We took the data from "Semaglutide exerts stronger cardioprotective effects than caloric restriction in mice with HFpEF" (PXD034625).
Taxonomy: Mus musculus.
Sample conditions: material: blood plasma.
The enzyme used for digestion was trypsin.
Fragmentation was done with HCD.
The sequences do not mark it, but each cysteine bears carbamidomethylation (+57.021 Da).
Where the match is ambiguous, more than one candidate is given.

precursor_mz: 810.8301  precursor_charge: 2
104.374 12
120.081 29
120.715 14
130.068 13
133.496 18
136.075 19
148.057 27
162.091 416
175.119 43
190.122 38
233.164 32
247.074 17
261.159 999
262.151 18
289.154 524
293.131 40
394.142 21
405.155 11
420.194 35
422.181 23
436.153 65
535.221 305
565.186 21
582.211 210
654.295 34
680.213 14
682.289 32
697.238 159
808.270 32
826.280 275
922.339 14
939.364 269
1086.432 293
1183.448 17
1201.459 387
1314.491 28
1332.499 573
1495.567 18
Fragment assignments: 120.081 -> imm. F | 136.075 -> imm. Y | 175.119 -> y_1 | 247.074 -> internal-MD | 261.159 -> a_2 | 262.151 -> y_2 | 289.154 -> b_2 | 394.142 -> internal-MDF | 405.155 -> y_3-NH3 | 420.194 -> b_3 | 422.181 -> y_3 | 535.221 -> b_4 | 565.186 -> y_4-NH3 | 582.211 -> y_4 | 654.295 -> a_5 | 680.213 -> y_5-NH3 | 682.289 -> b_5 | 697.238 -> y_5 | 808.270 -> y_6-H2O | 826.280 -> y_6 | 922.339 -> y_7-NH3 | 939.364 -> y_7 | 1086.432 -> y_8 | 1183.448 -> y_9-H2O | 1201.459 -> y_9 | 1314.491 -> y_10-H2O | 1332.499 -> y_10 | 1495.567 -> y_11
Sequence: [+26.0157]-VYMDFLEDCCSR
Posterior probability: 0.85
Not ruled out: anything else 0.15
Modified residues: an acetaldehyde adduct on the N-terminus | Precursor error: +2.4 ppm | Intensity explained: 87% | Bond coverage: 11 of 11 | Neutral mass: 1619.646 Da